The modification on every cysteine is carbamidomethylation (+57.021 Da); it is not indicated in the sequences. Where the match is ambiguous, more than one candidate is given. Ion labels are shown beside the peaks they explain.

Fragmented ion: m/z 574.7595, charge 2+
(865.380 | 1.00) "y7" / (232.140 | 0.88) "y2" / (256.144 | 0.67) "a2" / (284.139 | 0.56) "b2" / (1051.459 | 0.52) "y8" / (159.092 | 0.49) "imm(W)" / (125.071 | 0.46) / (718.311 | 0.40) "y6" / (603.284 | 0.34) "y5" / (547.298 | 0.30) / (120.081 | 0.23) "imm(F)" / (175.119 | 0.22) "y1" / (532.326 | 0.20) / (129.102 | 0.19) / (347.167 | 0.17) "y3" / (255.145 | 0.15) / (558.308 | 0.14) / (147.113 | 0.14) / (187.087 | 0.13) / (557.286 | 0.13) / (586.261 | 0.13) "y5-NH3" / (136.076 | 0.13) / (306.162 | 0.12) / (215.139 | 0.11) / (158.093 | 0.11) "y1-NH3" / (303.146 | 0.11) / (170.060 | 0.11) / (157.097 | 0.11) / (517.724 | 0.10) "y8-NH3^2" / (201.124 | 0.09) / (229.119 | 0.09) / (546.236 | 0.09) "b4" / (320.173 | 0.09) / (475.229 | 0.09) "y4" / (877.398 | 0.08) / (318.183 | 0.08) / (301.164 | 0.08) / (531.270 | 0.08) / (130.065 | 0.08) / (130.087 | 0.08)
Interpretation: PWFDQQN[+0.9840]GR
Estimated confidence: very strong
Modified residues: deamidation on N7; Molecular formula: C51H69N15O16; Calculated mass: 1147.5047 Da; Bond coverage: 8 of 8; Protein: Histone H1.10 (H1-10, Q92522); Order not shown by the fragments: none

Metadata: The sample was prepared from Homo sapiens. Recorded for this sample: clinical group: histologically normal; time: adult; material: monocytes; extract: basic reversed-phase peptide fractionation; method: basic reversed-phase fractionation, LTQ Orbitrap Elite; fraction: 14. The fragmentation method was HCD.